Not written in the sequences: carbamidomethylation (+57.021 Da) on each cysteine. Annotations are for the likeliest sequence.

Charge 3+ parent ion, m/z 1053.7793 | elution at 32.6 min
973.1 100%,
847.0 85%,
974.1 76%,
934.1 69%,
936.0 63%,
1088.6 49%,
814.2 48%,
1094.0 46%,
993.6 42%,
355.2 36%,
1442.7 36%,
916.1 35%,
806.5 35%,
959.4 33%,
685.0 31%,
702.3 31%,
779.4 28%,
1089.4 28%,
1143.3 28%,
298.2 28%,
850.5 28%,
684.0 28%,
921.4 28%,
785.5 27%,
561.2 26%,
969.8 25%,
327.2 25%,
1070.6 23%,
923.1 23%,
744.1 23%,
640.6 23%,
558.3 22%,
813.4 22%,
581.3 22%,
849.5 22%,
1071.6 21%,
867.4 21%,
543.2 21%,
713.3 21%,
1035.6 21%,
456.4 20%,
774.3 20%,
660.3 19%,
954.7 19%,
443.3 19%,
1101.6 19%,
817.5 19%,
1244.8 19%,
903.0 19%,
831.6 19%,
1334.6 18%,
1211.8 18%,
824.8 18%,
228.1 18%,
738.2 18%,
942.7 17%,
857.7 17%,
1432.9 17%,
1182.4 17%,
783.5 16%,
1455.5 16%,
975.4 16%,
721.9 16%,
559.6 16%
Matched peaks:
- 561.2: y_6
- 443.3: b_5
- 558.3: b_6
- 959.4: b_10
- 1088.6: b_11
- 1442.7: b_14
- 721.9: b_14++
- 849.5: b_17++
- 543.2: y_6-H2O
- 355.2: b_4-NH3
- 1070.6: b_11-H2O
Putative peptide: GGEQADEGKSEPEQPASAEPMETENPAEGST
Est. probability: 0.90
Modified residues: none
Explained intensity: 17%
Backbone bonds with an ion: 7 of 30
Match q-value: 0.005

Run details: Sample source (organism): Arabidopsis thaliana. Sample conditions: treatment: CLE45 peptide; material: roots; dose: 20 nM; time: 3 h treatment; extract: anti-GFP immunoprecipitate, gel lane 15-250 kDa. Protein digestion was performed with trypsin. Spectrometer: Orbitrap Fusion. Expect fragment mass errors of up to 0.5 m/z.